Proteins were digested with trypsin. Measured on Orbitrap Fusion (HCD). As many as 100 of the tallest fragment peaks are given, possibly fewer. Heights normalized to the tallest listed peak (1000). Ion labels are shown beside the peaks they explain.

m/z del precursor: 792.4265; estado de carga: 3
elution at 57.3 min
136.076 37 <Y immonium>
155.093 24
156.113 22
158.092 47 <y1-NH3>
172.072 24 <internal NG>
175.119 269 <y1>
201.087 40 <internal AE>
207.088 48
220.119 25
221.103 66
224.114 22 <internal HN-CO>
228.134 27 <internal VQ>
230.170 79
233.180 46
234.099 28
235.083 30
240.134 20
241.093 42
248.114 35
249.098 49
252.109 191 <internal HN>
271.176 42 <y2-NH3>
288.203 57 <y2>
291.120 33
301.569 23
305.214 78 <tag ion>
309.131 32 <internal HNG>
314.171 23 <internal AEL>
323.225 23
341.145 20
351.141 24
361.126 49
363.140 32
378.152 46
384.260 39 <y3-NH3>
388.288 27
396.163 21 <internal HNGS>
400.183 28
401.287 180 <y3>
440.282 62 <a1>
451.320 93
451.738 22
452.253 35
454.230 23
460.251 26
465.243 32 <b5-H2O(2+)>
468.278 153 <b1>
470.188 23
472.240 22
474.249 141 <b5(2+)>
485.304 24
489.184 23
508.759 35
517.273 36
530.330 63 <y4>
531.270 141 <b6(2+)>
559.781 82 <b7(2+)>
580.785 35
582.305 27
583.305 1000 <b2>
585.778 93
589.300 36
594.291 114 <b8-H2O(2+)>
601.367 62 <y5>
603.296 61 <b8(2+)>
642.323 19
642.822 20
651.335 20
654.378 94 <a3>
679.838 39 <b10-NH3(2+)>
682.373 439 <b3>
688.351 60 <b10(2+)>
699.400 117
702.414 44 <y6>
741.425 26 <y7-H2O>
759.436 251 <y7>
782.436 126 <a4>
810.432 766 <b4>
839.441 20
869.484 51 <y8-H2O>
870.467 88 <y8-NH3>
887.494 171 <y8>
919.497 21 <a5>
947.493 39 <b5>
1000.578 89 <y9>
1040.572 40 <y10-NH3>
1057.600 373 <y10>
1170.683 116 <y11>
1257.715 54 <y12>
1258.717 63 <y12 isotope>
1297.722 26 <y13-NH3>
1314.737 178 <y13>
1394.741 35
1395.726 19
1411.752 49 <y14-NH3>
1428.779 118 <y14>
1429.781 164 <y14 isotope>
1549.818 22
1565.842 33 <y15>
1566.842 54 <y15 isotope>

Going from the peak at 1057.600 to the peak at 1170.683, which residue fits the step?
For a gap of 113.083, the match is leucine or isoleucine (L/I), with residue mass 113.084.

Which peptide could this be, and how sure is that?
{"[TMTpro]-YDVQHNGSLGLQGTAELLR": "99%"}

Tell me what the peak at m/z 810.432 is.
Peak at m/z 810.432, assigned b4: the first 4 residues (YDVQ), charge 1+.

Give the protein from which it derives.
Inositol hexakisphosphate and diphosphoinositol-pentakisphosphate kinase 1 (Ppip5k1, P0C644), residues 746 to 764 (shared; other genes: 1).

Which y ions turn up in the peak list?
y1, y2, y3, y4, y5, y6, y7, y8, y9, y10, y11, y12, y13, y14 and y15.

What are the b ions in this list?
b1, b2, b3, b4, b5, b6, b7, b8 and b10.